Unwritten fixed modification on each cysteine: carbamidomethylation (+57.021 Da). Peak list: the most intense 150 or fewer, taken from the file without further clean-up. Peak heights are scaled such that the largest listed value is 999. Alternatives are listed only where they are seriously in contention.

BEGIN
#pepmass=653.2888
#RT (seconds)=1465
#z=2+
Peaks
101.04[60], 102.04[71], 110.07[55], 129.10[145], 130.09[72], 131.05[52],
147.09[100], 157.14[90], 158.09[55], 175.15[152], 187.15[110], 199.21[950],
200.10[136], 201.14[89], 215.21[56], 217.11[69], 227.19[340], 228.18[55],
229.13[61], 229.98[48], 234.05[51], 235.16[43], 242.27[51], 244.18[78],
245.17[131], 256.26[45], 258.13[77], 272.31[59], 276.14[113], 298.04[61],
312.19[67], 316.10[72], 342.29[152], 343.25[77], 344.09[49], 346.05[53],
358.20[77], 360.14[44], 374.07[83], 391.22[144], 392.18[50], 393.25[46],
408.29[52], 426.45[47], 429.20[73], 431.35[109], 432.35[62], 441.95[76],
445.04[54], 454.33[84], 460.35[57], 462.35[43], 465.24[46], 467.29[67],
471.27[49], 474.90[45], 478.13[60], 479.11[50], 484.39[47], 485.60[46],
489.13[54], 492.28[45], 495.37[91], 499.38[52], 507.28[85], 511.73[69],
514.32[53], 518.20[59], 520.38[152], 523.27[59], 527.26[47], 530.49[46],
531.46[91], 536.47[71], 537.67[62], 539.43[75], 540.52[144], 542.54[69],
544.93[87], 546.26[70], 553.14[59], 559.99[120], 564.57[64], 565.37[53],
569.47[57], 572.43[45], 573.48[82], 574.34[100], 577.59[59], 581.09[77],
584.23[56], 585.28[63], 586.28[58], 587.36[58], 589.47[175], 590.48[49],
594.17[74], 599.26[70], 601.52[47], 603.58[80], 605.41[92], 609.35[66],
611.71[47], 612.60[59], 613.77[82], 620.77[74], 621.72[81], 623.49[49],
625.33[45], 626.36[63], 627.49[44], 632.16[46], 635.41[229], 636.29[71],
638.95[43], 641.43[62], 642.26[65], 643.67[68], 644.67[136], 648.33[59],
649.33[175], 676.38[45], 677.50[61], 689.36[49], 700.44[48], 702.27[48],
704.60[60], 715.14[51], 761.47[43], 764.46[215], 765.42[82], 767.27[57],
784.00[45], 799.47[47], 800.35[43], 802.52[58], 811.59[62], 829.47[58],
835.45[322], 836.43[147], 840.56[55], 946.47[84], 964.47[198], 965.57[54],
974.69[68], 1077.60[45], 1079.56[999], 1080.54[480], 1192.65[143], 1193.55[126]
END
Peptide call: LLDEADEEDEK, confident, 99%
Modified residues: none
Chemical formula: C53H84N12O26
Monoisotopic mass: 1304.5620 Da
Error: +0.8 ppm
Matched intensity: 40%
Protein: DnaJ domain-containing protein (TGME49_226068, A0A125YK57)
Measured neutral mass: 1304.563 Da
Residues the ladder does not order: none
Marked peaks:
147.09,y1
276.14,y2
391.22,y3
520.38,y4
649.33,y5
764.46,y6
835.45,y7
964.47,y8
1079.56,y9
540.52,y9^2
1192.65,y10
227.19,b2
342.29,b3
471.27,b4
129.10,y1-18
946.47,y8-18
531.46,y9-18^2
199.21,a2
644.67,precursor-18^2
392.18,y3 isotope
765.42,y6 isotope
836.43,y7 isotope
965.57,y8 isotope
1080.54,y9 isotope
1193.55,y10 isotope

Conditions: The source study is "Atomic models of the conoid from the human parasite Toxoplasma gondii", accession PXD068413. Sample: Toxoplasma gondii. Protease for the digest: trypsin. The spectra were recorded on Orbitrap Eclipse. Fragments were measured at unit resolution, so match them within 0.5 m/z.